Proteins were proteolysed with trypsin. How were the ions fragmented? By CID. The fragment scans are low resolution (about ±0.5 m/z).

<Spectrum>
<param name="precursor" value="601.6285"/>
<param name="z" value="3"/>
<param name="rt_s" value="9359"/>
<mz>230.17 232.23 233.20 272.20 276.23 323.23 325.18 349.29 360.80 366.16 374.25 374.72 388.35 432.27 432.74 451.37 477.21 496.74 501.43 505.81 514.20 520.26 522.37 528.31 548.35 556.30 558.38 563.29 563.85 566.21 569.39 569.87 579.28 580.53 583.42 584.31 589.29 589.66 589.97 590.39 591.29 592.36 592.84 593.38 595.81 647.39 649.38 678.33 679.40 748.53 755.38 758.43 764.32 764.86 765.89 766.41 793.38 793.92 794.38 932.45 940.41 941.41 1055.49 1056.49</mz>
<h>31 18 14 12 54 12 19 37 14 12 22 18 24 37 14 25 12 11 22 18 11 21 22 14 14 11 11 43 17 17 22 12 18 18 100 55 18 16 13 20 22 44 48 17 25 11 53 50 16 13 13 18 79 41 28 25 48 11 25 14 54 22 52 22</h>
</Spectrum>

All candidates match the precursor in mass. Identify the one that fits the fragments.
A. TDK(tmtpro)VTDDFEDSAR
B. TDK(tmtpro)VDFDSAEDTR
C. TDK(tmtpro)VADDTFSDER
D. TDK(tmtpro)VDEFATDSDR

B
Matched b and y ions: 9 for A, 17 for B, 8 for C and 12 for D.

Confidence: 0.99
Fragment matches:
764.32  b11++
276.23  y2+
940.41  y8+
649.38  b3+
1055.49  y9+
678.33  y6+
793.38  y7+
563.29  b7++
432.27  b5++
595.81  prec-H2O+++
941.41  y8+ M+1
1056.49  y9+ M+1
591.29  y5+
374.25  y3-NH3+
520.26  y4+
325.18  b3++
374.72  b4++
505.81  b6++
679.40  y6+ M+1
528.31  y9++
748.53  b4+
755.38  b11-H2O++
793.92  y11++